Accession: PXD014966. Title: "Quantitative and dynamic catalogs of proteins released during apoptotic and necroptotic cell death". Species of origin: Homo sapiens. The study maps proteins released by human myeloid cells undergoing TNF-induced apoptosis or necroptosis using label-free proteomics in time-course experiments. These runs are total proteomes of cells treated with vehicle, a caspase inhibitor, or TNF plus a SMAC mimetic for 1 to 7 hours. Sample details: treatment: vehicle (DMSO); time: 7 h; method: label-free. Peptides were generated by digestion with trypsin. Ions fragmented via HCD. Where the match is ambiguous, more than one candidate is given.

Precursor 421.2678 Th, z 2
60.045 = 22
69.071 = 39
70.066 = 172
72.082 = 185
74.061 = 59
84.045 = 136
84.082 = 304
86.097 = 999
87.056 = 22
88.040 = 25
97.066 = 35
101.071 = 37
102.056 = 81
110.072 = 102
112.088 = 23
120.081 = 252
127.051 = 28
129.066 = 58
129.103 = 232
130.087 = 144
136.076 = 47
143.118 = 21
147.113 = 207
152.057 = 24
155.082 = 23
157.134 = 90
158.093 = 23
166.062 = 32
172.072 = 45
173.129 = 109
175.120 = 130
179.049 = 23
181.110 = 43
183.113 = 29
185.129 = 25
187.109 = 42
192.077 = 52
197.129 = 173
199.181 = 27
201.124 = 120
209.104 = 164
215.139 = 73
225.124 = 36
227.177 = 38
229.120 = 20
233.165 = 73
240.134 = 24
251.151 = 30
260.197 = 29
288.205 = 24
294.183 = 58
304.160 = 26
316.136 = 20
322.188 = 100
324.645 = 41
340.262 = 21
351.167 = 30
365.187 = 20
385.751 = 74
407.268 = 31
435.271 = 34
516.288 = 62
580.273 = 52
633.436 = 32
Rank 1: AHLLLFK
Estimated confidence: 70%
Also possible: AHLILFK, probability 30%
Mass alone cannot separate the I and L versions.
Annotation for the leading candidate: {"y1": 147.113, "y2": 294.183, "y3": 407.268, "y5": 633.436, "y6++": 385.751, "b2": 209.104, "b3": 322.188, "b4": 435.271, "y1-H2O": 129.103, "y1-NH3": 130.087, "a2": 181.110, "internal LL-CO": 199.181, "internal LL": 227.177, "internal HL": 251.151, "internal LLL": 340.262, "Imm-K-NH3": 84.082, "Imm-L/I": 86.097, "Imm-H": 110.072, "Imm-F": 120.081}